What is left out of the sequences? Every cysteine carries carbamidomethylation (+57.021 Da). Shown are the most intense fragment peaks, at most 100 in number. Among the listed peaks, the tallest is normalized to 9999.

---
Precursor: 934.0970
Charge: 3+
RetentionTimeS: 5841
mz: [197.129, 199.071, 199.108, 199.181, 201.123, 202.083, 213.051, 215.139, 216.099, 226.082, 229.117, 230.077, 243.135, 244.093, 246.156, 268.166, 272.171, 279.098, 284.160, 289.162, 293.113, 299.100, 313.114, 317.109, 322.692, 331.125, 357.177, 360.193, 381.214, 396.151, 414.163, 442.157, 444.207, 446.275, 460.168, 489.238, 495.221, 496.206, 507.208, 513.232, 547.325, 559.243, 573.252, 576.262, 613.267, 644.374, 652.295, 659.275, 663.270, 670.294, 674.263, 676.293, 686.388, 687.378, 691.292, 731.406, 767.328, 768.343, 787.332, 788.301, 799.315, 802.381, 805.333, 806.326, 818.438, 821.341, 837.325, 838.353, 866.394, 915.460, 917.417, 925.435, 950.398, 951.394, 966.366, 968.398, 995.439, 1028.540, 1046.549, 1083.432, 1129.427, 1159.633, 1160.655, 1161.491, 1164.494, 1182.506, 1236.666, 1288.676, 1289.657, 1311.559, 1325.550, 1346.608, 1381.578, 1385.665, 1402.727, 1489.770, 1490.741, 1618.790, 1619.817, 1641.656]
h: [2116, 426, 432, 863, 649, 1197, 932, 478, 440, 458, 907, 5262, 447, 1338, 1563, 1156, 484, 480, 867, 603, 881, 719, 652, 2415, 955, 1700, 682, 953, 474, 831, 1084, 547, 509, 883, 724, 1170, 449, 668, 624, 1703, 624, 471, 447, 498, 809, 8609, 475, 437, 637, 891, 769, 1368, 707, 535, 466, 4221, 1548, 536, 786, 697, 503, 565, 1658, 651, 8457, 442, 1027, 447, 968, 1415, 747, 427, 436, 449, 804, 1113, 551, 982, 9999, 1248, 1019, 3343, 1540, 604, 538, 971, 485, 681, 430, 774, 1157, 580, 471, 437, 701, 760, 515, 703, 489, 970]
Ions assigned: y_2+ (246.156) | y_4+ (446.275) | y_5+ (547.325) | y_6+ (644.374) | y_6++ (322.692) | y_7+ (731.406) | y_8+ (818.438) | y_10+ (1046.549) | y_11+ (1159.633) | y_12+ (1288.676) | y_13+ (1402.727) | y_14+ (1489.770) | y_15+ (1618.790) | b_2+ (230.077) | b_3+ (317.109) | b_4+ (414.163) | b_5+ (513.232) | b_6+ (676.293) | b_7+ (805.333) | b_8+ (968.398) | b_9+ (1083.432) | b_10+ (1182.506) | b_11+ (1311.559) | b_14+ (1641.656) | y_9-H2O+ (915.460) | y_10-H2O+ (1028.540) | b_2-NH3+ (213.051) | b_3-H2O+ (299.100) | b_4-H2O+ (396.151) | b_5-H2O+ (495.221) | b_5-NH3+ (496.206) | b_6-NH3+ (659.275) | b_7-H2O+ (787.332) | b_7-NH3+ (788.301) | b_8-H2O+ (950.398) | b_10-H2O+ (1164.494) | a_2+ (202.083) | int. PV (197.129) | int. PT (199.108) | int. SI (201.123) | int. EL-CO (215.139) | int. NE-CO (216.099) | int. NE-H2O (226.082) | int. VE (229.117) | int. EL (243.135) | int. NE (244.093) | int. YD (279.098) | int. SPV (284.160) | int. YE (293.113) | int. ESN-H2O (313.114) | int. ESN (331.125) | int. NEL (357.177) | int. PVY (360.193) | int. SNEL (444.207) | int. ESNE (460.168) | int. PVYE (489.238) | int. EYDV (507.208) | int. PVYEY (652.295) | int. PVYEYD (767.328) | b_8-H2O+ isotope (951.394)
Top candidate: NDSPVYEYDVESNELIDSSPTSIAR (prob. 99%)
PTMs: none | Formula: C119H182N30O48 | Calculated monoisotopic mass: 2799.2723 Da | Precursor error: -1.1 ppm | Bonds covered: 20 of 24

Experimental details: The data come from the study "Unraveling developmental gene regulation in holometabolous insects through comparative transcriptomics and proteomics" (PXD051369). Sample origin: Bombyx mori. Recorded for this sample: material: whole animal; time: egg, freshly laid (white); stage: egg. The protease used was trypsin. Instrument = Orbitrap Exploris 480; fragmentation = HCD.